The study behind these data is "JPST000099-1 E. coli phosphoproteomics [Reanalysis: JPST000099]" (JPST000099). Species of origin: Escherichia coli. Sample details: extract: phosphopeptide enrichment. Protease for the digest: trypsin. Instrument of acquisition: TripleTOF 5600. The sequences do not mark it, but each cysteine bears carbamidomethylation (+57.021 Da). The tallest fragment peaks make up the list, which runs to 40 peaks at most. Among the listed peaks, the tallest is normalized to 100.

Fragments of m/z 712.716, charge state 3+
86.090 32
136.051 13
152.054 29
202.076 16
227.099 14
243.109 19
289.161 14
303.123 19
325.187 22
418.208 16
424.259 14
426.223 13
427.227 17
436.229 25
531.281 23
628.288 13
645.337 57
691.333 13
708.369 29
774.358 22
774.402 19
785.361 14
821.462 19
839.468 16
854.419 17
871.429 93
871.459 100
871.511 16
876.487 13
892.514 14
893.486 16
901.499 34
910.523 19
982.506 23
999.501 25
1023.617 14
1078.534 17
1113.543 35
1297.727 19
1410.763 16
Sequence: SNTPLNVLALNQPENIENR
Chance of being right: 90%
Alternative assignments: none
Modified residues: none
Matched intensity: 48%
Observed mass: 2135.126 Da
Order not fixed by the main ion series: S1-V7, P13-E14, N18-R19
Annotated peaks: y2 (289.161) | int(PLN) (325.187) | y3 (418.208) | int(PLNV) (424.259) | y7^2 (436.229) | y4 (531.281) | y5 (645.337) | b7-18 (708.369) | b8-18 (821.462) | b8 (839.468) | y7-17 (854.419) | y7 (871.429) | b9-17 (893.486) | b9 (910.523) | y8 (999.501) | y9 (1113.543) | y12 (1410.763)